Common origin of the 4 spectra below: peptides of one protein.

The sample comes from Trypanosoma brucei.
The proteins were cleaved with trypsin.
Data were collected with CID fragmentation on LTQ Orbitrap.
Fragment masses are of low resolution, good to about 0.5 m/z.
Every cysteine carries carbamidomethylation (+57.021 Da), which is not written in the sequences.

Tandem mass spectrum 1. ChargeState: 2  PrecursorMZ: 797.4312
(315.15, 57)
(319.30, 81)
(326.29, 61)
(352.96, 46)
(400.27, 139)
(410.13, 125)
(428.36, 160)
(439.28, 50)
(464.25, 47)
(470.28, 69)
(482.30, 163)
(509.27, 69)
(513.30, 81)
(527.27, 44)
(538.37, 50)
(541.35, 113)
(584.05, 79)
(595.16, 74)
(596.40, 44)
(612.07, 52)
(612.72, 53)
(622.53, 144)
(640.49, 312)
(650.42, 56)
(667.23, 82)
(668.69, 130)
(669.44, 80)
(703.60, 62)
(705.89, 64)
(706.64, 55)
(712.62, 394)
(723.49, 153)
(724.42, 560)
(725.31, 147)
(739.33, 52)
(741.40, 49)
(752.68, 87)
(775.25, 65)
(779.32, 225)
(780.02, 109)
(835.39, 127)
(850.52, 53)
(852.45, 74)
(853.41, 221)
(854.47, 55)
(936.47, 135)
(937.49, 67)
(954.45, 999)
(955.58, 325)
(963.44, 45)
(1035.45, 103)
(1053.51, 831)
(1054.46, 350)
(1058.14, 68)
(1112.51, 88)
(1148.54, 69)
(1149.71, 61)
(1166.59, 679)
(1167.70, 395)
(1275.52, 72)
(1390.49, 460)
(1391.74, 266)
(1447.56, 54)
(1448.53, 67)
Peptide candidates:
* GISGILVTEGGKYDGK (confidence 99%)
Assignments:
(315.15, 57) <b4>
(319.30, 81) <y3>
(326.29, 61) <?>
(352.96, 46) <?>
(400.27, 139) <a5>
(410.13, 125) <b5-H2O>
(428.36, 160) <b5>
(439.28, 50) <?>
(464.25, 47) <y4-H2O>
(470.28, 69) <?>
(482.30, 163) <y4>
(509.27, 69) <?>
(513.30, 81) <a6>
(527.27, 44) <y10++>
(538.37, 50) <?>
(541.35, 113) <b6>
(584.05, 79) <y11++>
(595.16, 74) <?>
(596.40, 44) <?>
(612.07, 52) <?>
(612.72, 53) <?>
(622.53, 144) <b7-H2O>
(640.49, 312) <b7 or y12++>
(650.42, 56) <y6-NH3>
(667.23, 82) <y6>
(668.69, 130) <?>
(669.44, 80) <?>
(703.60, 62) <?>
(705.89, 64) <?>
(706.64, 55) <?>
(712.62, 394) <y14++>
(723.49, 153) <b8-H2O>
(724.42, 560) <y7>
(725.31, 147) <y7 isotope>
(739.33, 52) <?>
(741.40, 49) <b8>
(752.68, 87) <?>
(775.25, 65) <?>
(779.32, 225) <?>
(780.02, 109) <?>
(835.39, 127) <y8-H2O>
(850.52, 53) <?>
(852.45, 74) <b9-H2O>
(853.41, 221) <y8>
(854.47, 55) <y8 isotope>
(936.47, 135) <y9-H2O>
(937.49, 67) <?>
(954.45, 999) <y9>
(955.58, 325) <y9 isotope>
(963.44, 45) <?>
(1035.45, 103) <y10-H2O>
(1053.51, 831) <y10>
(1054.46, 350) <y10 isotope>
(1058.14, 68) <?>
(1112.51, 88) <b12>
(1148.54, 69) <y11-H2O>
(1149.71, 61) <y11-H2O isotope>
(1166.59, 679) <y11>
(1167.70, 395) <y11 isotope>
(1275.52, 72) <?>
(1390.49, 460) <?>
(1391.74, 266) <?>
(1447.56, 54) <?>
(1448.53, 67) <?>

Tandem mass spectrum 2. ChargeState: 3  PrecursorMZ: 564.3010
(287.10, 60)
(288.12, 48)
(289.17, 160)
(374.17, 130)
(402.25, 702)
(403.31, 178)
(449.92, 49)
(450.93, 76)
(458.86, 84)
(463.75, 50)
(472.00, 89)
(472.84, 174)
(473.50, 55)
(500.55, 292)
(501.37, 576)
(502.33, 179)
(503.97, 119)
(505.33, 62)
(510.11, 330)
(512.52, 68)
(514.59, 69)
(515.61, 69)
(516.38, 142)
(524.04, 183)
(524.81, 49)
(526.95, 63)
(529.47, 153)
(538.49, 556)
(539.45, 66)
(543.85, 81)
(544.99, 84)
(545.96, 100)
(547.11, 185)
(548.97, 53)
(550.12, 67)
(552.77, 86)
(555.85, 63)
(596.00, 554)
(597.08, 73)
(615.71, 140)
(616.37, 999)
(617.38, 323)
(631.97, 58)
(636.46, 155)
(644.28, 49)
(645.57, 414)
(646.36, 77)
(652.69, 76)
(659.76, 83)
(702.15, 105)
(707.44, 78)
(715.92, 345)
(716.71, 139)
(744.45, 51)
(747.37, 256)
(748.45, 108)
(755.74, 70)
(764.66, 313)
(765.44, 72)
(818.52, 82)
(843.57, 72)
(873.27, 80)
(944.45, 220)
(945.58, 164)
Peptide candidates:
* YPIKLEEAMDVLNR (confidence 99%)
Assignments:
(287.10, 60) <?>
(288.12, 48) <?>
(289.17, 160) <y2>
(374.17, 130) <b3>
(402.25, 702) <y3>
(403.31, 178) <y3 isotope>
(449.92, 49) <?>
(450.93, 76) <?>
(458.86, 84) <?>
(463.75, 50) <?>
(472.00, 89) <?>
(472.84, 174) <b8++>
(473.50, 55) <?>
(500.55, 292) <?>
(501.37, 576) <y4>
(502.33, 179) <?>
(503.97, 119) <?>
(505.33, 62) <?>
(510.11, 330) <y13+++>
(512.52, 68) <?>
(514.59, 69) <?>
(515.61, 69) <?>
(516.38, 142) <?>
(524.04, 183) <?>
(524.81, 49) <?>
(526.95, 63) <?>
(529.47, 153) <b9-H2O++>
(538.49, 556) <b9++>
(539.45, 66) <?>
(543.85, 81) <?>
(544.99, 84) <?>
(545.96, 100) <?>
(547.11, 185) <?>
(548.97, 53) <?>
(550.12, 67) <?>
(552.77, 86) <?>
(555.85, 63) <?>
(596.00, 554) <b10++>
(597.08, 73) <?>
(615.71, 140) <?>
(616.37, 999) <y5>
(617.38, 323) <y5 isotope>
(631.97, 58) <?>
(636.46, 155) <b11-H2O++>
(644.28, 49) <?>
(645.57, 414) <b11++>
(646.36, 77) <?>
(652.69, 76) <?>
(659.76, 83) <y11++>
(702.15, 105) <b12++>
(707.44, 78) <?>
(715.92, 345) <y12++>
(716.71, 139) <?>
(744.45, 51) <b6>
(747.37, 256) <y6>
(748.45, 108) <y6 isotope>
(755.74, 70) <?>
(764.66, 313) <y13++>
(765.44, 72) <?>
(818.52, 82) <y7>
(843.57, 72) <?>
(873.27, 80) <?>
(944.45, 220) <b8>
(945.58, 164) <b8 isotope>

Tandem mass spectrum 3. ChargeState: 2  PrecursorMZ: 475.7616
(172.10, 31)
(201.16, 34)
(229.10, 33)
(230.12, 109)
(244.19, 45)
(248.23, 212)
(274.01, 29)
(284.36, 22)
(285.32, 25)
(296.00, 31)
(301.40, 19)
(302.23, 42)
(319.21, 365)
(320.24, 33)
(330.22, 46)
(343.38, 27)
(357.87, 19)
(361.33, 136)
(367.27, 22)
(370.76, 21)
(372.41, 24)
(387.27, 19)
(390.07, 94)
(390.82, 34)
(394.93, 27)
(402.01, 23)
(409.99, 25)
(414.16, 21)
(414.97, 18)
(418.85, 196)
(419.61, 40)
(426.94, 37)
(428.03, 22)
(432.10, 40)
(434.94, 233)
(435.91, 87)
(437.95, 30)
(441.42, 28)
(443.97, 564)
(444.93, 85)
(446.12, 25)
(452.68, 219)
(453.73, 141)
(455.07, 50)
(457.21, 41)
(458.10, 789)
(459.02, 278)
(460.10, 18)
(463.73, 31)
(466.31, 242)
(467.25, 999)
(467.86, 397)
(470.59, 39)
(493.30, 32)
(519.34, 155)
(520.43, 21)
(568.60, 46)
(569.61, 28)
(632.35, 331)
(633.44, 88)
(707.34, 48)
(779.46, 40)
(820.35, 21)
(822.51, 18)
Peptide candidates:
* NGFIM[+15.9949]KPK (confidence 99%)
Assignments:
(172.10, 31) <b2>
(201.16, 34) <?>
(229.10, 33) <?>
(230.12, 109) <?>
(244.19, 45) <y2>
(248.23, 212) <?>
(274.01, 29) <?>
(284.36, 22) <?>
(285.32, 25) <?>
(296.00, 31) <?>
(301.40, 19) <?>
(302.23, 42) <b3-NH3>
(319.21, 365) <b3>
(320.24, 33) <?>
(330.22, 46) <?>
(343.38, 27) <?>
(357.87, 19) <?>
(361.33, 136) <?>
(367.27, 22) <?>
(370.76, 21) <?>
(372.41, 24) <y3>
(387.27, 19) <?>
(390.07, 94) <?>
(390.82, 34) <?>
(394.93, 27) <?>
(402.01, 23) <?>
(409.99, 25) <?>
(414.16, 21) <b4-H2O>
(414.97, 18) <?>
(418.85, 196) <y7++>
(419.61, 40) <?>
(426.94, 37) <?>
(428.03, 22) <?>
(432.10, 40) <?>
(434.94, 233) <?>
(435.91, 87) <?>
(437.95, 30) <?>
(441.42, 28) <?>
(443.97, 564) <?>
(444.93, 85) <?>
(446.12, 25) <?>
(452.68, 219) <?>
(453.73, 141) <?>
(455.07, 50) <?>
(457.21, 41) <?>
(458.10, 789) <?>
(459.02, 278) <?>
(460.10, 18) <?>
(463.73, 31) <?>
(466.31, 242) <?>
(467.25, 999) <precursor-H2O++>
(467.86, 397) <?>
(470.59, 39) <?>
(493.30, 32) <?>
(519.34, 155) <y4>
(520.43, 21) <y4 isotope>
(568.60, 46) <?>
(569.61, 28) <?>
(632.35, 331) <y5>
(633.44, 88) <y5 isotope>
(707.34, 48) <b6>
(779.46, 40) <y6>
(820.35, 21) <?>
(822.51, 18) <?>

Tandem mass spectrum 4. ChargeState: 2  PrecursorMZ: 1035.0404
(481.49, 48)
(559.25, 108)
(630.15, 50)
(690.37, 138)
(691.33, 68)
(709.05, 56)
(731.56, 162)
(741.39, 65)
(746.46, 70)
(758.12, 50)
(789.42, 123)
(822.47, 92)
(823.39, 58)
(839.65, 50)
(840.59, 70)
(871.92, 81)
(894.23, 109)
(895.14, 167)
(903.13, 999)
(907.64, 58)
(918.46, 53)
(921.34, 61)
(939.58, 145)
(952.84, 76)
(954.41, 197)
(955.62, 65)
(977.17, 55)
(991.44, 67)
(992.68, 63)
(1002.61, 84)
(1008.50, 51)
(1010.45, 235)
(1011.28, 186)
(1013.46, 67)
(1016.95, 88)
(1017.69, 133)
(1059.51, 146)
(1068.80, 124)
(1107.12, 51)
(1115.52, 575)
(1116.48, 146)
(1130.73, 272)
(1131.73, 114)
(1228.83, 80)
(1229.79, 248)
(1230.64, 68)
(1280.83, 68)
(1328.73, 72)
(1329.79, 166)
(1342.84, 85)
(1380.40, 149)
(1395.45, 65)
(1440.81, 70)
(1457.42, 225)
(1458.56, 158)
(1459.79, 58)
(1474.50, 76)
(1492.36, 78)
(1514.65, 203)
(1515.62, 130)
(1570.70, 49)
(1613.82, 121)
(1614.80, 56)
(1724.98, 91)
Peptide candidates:
* TYPHLEVVAGNVVTQDQAK (confidence 99%)
Assignments:
(481.49, 48) <?>
(559.25, 108) <?>
(630.15, 50) <?>
(690.37, 138) <y6>
(691.33, 68) <y6 isotope>
(709.05, 56) <?>
(731.56, 162) <?>
(741.39, 65) <b6>
(746.46, 70) <?>
(758.12, 50) <?>
(789.42, 123) <y7>
(822.47, 92) <b7-H2O>
(823.39, 58) <b7-H2O isotope>
(839.65, 50) <?>
(840.59, 70) <b7>
(871.92, 81) <?>
(894.23, 109) <y17-H2O++>
(895.14, 167) <?>
(903.13, 999) <y17++>
(907.64, 58) <?>
(918.46, 53) <?>
(921.34, 61) <b8-H2O>
(939.58, 145) <b8>
(952.84, 76) <?>
(954.41, 197) <?>
(955.62, 65) <?>
(977.17, 55) <?>
(991.44, 67) <?>
(992.68, 63) <?>
(1002.61, 84) <y9>
(1008.50, 51) <?>
(1010.45, 235) <b9>
(1011.28, 186) <b9 isotope>
(1013.46, 67) <?>
(1016.95, 88) <?>
(1017.69, 133) <?>
(1059.51, 146) <y10>
(1068.80, 124) <?>
(1107.12, 51) <?>
(1115.52, 575) <?>
(1116.48, 146) <?>
(1130.73, 272) <y11>
(1131.73, 114) <y11 isotope>
(1228.83, 80) <?>
(1229.79, 248) <y12>
(1230.64, 68) <y12 isotope>
(1280.83, 68) <b12>
(1328.73, 72) <y13>
(1329.79, 166) <?>
(1342.84, 85) <?>
(1380.40, 149) <?>
(1395.45, 65) <?>
(1440.81, 70) <y14-NH3>
(1457.42, 225) <?>
(1458.56, 158) <?>
(1459.79, 58) <?>
(1474.50, 76) <?>
(1492.36, 78) <?>
(1514.65, 203) <?>
(1515.62, 130) <?>
(1570.70, 49) <y15>
(1613.82, 121) <?>
(1614.80, 56) <?>
(1724.98, 91) <?>

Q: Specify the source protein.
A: Inosine-5'-monophosphate dehydrogenase (P50098).

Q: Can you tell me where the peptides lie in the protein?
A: NGFIMKPK (108-115), GISGILVTEGGKYDGK (134-149), YPIKLEEAMDVLNR (184-197), TYPHLEVVAGNVVTQDQAK (287-305).

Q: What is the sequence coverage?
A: That is 57 of 512 residues, so 11%.